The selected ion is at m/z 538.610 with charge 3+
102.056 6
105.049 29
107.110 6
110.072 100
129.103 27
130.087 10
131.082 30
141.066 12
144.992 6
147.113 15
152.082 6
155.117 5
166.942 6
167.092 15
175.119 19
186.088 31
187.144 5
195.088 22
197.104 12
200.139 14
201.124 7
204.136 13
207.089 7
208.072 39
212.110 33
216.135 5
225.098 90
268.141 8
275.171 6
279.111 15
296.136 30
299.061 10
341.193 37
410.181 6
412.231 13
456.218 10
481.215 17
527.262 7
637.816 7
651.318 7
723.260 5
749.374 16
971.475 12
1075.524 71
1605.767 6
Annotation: Imm-E 102.056, y1-H2O 129.103, y1-NH3 130.087, y1 147.113, b2 200.139, y2 275.171, b9 971.475
Sequence: KADAEKAEQEAAPQK, probability 0.90
Intensity explained: 11% | Bond coverage: 4 of 14 | Source protein: Spore coat protein (P5633_18085, A0AAX3RLJ7) | Organism: Bacillus subtilis

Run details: Species of origin: Bacillus subtilis subsp. subtilis str. 168. Experimental condition: strain: 168. Digested with trypsin. Acquisition was done on Q Exactive.